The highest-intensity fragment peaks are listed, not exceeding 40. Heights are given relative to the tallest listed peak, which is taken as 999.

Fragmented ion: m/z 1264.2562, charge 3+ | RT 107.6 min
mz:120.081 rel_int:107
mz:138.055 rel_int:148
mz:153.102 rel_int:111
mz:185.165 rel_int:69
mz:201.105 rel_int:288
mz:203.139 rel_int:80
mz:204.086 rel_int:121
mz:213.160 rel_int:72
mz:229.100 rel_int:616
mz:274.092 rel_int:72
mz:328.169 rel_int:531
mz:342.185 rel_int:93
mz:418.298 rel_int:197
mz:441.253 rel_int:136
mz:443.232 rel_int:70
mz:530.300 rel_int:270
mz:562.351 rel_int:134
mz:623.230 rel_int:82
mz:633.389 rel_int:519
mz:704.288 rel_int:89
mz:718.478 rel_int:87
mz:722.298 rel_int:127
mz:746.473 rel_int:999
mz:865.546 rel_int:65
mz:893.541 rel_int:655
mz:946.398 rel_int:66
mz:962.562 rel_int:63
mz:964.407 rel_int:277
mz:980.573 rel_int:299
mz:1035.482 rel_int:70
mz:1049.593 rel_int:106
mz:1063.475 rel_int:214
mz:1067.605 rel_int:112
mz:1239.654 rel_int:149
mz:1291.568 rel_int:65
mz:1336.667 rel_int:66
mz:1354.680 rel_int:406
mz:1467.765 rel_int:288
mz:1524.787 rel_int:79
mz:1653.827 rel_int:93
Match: (+304.21)-LGSAIFSSGDDLGEDDEDAPMITGFSDDVPMVIA (prob. 0.90)
Modified residues: a TMTpro tag on the N-terminus | Calculated monoisotopic mass: 3789.7450 Da | Precursor error: +0.5 ppm | Backbone bonds with an ion: 14 of 33 | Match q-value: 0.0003 | Source protein: Sortilin-related receptor (Sorl1, P0DSP1) | Position in protein: 2182-2215 | Taxon: Rattus norvegicus | Observed mass: 3789.747 Da | Order not fixed by the main ion series: G2-S3, G9-D10, D15-V29, P30-V32, I33-A34
Identified fragments:
- b5, 746.473
- b6, 893.541
- PM internal, 229.100
- VPM internal, 328.169
- b4, 633.389
- b11, 1354.680
- b7, 980.573
- PM-CO internal, 201.105
- b12, 1467.765
- y5, 530.300
- b1, 418.298
- b10, 1239.654
- PMVI internal, 441.253
- b3, 562.351
- b8, 1067.605
- immonium F, 120.081
- b8-H2O, 1049.593
- b14, 1653.827
- PMI internal, 342.185
- a5, 718.478
- y2, 203.139
- b13, 1524.787
- VI internal, 213.160
- PMIT internal, 443.232
- VI-CO internal, 185.165
- b11-H2O, 1336.667
- a6, 865.546
- b7-H2O, 962.562

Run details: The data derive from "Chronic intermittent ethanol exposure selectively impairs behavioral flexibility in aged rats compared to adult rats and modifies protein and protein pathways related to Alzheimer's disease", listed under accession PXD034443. organism=Rattus norvegicus. Experimental condition: material: hippocampus; time: aged (70 weeks old at start); tmt mix: ethanol gavage and water gavage rats; fraction: 17. Proteins were proteolysed with trypsin. The experiment used Q Exactive HF as its mass spectrometer.